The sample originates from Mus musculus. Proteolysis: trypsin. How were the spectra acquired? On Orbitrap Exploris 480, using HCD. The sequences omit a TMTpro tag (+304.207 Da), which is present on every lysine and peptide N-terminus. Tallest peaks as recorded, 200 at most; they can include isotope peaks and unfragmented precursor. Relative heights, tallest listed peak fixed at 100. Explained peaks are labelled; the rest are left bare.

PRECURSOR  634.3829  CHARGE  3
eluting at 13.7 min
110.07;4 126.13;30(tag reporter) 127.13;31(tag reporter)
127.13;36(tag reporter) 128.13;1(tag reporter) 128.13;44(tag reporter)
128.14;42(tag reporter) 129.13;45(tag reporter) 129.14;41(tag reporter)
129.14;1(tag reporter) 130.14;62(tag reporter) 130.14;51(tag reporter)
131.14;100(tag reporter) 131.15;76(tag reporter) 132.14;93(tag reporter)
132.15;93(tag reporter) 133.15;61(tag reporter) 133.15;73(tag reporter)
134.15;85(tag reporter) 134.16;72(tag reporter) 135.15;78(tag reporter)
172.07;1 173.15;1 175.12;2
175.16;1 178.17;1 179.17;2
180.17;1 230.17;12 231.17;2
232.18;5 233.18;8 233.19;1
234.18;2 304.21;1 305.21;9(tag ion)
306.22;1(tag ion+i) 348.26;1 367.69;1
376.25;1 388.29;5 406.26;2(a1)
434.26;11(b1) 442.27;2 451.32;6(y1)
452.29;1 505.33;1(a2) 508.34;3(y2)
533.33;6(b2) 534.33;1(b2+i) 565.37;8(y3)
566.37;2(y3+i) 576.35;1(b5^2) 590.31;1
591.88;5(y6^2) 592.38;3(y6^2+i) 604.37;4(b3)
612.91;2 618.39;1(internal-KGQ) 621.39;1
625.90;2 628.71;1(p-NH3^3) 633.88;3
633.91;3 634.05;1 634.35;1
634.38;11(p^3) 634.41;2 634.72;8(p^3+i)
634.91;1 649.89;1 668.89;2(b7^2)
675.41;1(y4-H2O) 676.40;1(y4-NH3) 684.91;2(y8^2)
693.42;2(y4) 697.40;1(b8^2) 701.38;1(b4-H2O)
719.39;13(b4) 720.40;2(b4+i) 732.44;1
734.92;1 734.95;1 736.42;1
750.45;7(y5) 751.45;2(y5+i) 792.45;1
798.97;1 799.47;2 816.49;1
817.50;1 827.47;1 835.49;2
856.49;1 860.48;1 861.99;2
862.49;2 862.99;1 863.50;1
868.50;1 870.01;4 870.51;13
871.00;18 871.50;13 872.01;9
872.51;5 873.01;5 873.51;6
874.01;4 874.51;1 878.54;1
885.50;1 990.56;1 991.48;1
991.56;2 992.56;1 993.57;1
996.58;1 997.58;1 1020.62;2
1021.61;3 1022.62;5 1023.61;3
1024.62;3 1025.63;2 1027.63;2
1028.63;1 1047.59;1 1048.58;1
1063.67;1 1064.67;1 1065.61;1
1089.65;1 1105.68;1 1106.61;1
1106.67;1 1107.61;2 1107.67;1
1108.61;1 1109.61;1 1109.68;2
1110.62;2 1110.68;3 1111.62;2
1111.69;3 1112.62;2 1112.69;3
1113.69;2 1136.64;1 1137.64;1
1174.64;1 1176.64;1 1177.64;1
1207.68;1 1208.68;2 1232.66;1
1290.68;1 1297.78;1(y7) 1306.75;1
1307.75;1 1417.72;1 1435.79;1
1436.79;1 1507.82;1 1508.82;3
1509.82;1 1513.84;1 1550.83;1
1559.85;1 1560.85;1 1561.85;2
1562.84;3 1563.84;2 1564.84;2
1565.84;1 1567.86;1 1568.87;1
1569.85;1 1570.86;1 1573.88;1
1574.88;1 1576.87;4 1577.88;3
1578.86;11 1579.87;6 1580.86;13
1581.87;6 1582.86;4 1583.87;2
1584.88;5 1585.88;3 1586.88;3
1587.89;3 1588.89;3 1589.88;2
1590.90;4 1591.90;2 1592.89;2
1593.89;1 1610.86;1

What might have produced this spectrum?
#1 EVADKGQGGK - 99%

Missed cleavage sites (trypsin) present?
Cleavage was missed after K5, for a total of 1.

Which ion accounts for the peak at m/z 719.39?
m/z 719.39 is identified as b4, representing the first 4 residues (EVAD), charge 1+.